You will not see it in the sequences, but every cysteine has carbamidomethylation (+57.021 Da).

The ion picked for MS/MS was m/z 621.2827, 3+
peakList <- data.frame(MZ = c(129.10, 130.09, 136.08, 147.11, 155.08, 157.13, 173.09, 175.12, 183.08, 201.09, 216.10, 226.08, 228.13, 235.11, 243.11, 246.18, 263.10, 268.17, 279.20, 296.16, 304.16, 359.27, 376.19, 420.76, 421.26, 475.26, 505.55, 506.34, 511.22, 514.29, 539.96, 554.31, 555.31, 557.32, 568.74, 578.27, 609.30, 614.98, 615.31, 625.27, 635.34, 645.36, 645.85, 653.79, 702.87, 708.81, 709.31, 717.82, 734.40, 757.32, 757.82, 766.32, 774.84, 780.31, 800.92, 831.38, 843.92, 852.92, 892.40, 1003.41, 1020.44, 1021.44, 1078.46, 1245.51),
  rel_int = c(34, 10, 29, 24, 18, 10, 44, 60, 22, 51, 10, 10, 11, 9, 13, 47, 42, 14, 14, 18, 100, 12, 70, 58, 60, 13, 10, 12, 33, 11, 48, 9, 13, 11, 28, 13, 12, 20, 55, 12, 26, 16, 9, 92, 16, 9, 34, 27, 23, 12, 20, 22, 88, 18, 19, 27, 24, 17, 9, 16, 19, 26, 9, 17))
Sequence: EAINQGLDEEMGRDER
Certainty: firm, 99%
Mods: none
Mass error: -0.5 ppm
Share of listed intensity explained: 44%
Cleavages seen: 11 of 15
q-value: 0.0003
Protein match: Pyruvate dehydrogenase E1 component subunit beta (PDH, D8LIJ4)
Organism: Ectocarpus siliculosus
Precursor neutral mass: 1860.826 Da
Order not shown by the fragments: E10-D14
Peak annotations:
173.09 → a2
175.12 → y1
183.08 → b2-H2O
201.09 → b2
228.13 → internal IN
243.11 → internal NQ
296.16 → b3-H2O
304.16 → y2
511.22 → y8++
568.74 → y9++
578.27 → y15+++
625.27 → y10++
653.79 → y11++
708.81 → y12-H2O++
709.31 → y12-NH3++
717.82 → y12++
766.32 → y13-NH3++
774.84 → y13++
831.38 → y14++
892.40 → y7
1021.44 → y8

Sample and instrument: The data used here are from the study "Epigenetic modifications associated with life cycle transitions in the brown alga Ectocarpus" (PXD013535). Source species: Ectocarpus siliculosus. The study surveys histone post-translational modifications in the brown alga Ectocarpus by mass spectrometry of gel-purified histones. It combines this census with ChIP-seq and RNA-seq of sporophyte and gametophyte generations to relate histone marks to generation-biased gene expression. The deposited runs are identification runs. Conditions of this sample: strain: Ec32; material: histones from isolated nuclei; extract: acid-extracted histones, SDS-PAGE gel band, protease digest. Peptides were generated by digestion with trypsin. Spectra were recorded on Q Exactive HF-X using HCD fragmentation.